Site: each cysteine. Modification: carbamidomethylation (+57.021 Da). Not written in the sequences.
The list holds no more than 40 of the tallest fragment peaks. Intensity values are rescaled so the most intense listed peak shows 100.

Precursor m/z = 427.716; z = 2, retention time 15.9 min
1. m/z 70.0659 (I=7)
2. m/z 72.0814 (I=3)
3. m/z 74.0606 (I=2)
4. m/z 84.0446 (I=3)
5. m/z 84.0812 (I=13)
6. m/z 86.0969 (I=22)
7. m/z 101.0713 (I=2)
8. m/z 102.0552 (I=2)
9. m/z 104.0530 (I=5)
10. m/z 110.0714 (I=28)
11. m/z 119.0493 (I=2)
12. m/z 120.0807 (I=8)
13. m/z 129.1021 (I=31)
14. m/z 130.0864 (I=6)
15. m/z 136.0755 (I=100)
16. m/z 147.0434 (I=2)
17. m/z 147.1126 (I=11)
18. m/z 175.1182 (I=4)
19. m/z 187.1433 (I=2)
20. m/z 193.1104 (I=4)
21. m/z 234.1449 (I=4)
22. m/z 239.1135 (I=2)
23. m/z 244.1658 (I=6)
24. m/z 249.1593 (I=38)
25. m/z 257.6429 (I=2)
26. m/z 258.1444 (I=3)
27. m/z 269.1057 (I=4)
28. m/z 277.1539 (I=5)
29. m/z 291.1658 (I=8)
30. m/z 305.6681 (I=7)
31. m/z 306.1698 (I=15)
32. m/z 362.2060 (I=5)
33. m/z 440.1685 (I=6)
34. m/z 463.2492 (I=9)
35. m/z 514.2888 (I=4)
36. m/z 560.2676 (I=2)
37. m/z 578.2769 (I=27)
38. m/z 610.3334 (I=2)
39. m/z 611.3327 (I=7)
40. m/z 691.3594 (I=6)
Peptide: YLDTAGSK - 99%
Formula: C37H59N9O14; Share of listed intensity explained: 69%; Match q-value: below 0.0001; Protein: W2 domain-containing protein (100115368, A0A7M7LUF7); Protein's organism: Nasonia vitripennis; Precursor neutral mass: 853.417 Da; Order not fixed by the main ion series: none
Marked peaks: y1+ (147.1126), y2+ (234.1449), y3+ (291.1658), y4+ (362.2060), y5+ (463.2492), y6+ (578.2769), y7+ (691.3594), b2+ (277.1539), y1-H2O+ (129.1021), y1-NH3+ (130.0864), y6-H2O+ (560.2676), a2+ (249.1593), imm(T) (74.0606), imm(K-NH3) (84.0812), imm(L/I) (86.0969), imm(Y) (136.0755)

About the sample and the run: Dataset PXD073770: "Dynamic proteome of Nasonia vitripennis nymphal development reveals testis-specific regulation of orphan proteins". Derived from Nasonia vitripennis. The proteins had been digested by trypsin. Spectrometer: Q Exactive HF.